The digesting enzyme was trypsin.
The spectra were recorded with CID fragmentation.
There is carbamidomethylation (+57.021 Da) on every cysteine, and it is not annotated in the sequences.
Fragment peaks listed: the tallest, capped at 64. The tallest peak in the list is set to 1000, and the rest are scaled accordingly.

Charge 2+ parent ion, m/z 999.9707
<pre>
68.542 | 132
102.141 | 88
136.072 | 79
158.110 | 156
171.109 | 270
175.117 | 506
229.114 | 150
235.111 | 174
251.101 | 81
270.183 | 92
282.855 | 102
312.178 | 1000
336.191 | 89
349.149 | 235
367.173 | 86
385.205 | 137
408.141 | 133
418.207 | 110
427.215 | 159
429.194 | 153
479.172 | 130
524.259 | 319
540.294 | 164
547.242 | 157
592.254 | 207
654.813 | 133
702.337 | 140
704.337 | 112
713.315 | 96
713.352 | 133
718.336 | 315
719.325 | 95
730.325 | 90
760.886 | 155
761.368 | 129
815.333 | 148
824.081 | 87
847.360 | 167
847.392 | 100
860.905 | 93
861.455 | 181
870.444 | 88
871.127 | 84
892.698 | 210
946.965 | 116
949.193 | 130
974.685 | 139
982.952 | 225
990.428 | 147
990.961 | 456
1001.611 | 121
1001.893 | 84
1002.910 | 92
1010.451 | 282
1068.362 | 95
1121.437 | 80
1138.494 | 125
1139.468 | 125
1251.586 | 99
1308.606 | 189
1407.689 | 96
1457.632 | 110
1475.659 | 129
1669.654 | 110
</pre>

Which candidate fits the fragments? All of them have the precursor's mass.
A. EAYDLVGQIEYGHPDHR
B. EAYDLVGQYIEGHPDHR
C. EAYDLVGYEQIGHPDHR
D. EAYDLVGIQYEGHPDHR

D, namely EAYDLVGIQYEGHPDHR. Matches among the b and y ions: 14 for A, 14 for B, 13 for C and 16 for D.

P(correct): 0.99
Fragment matches:
y1	175.117
int(LVG)	270.183
y2	312.178
int(DLVG)	385.205
b4	479.172
y4	524.259
b5	592.254
y11^2	654.813
y12^2	704.337
y6	718.336
y13^2	760.886
y7	847.392
precursor-18^2	990.961
y8	1010.451
y9	1138.494
y10	1251.586
y11	1308.606
y12	1407.689
b13	1475.659